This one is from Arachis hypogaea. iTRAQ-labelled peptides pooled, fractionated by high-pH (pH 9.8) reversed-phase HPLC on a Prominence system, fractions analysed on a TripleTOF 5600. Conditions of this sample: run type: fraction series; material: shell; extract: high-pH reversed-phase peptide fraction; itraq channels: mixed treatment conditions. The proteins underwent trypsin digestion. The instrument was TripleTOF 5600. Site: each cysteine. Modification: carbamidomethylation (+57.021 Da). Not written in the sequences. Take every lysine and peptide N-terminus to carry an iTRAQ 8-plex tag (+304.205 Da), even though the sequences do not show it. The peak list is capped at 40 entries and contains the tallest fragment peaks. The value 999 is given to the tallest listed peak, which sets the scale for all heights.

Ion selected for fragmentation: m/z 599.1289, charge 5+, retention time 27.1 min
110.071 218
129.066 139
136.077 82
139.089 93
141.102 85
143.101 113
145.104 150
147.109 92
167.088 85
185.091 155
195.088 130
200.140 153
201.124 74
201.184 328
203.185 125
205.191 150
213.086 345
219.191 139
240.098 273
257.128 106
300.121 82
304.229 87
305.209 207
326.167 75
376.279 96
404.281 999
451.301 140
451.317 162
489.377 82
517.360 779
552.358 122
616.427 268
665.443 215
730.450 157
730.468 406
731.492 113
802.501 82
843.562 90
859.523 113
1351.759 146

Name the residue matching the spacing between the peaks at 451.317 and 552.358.
Subtraction gives 101.041, which matches the residue mass of threonine (T) (101.048).

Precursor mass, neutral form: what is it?
M = (m/z − 1.00728) × 5 = 2990.608 Da.

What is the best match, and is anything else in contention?
VLVNIEQQSPDIAQGVHGHLTK 0.99

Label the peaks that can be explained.
| m/z | ion |
|---|---|
| 451.317 | y1 |
| 552.358 | y2 |
| 665.443 | y3 |
| 802.501 | y4 |
| 859.523 | y5 |
| 1351.759 | y10 |
| 404.281 | b1 |
| 517.360 | b2 |
| 616.427 | b3 |
| 730.468 | b4 |
| 376.279 | a1 |
| 185.091 | int(SP) |
| 195.088 | int(HG) |
| 213.086 | int(PD) |
| 326.167 | int(PDI) |
| 110.071 | H immonium |
| 305.209 | cleaved tag |

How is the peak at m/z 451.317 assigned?
mz=451.317; ion=y1; description=the last residue (K), charge 1+

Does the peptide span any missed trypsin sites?
None were missed.

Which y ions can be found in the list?
y1, y2, y3, y4, y5 and y10.

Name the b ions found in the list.
b1, b2, b3 and b4.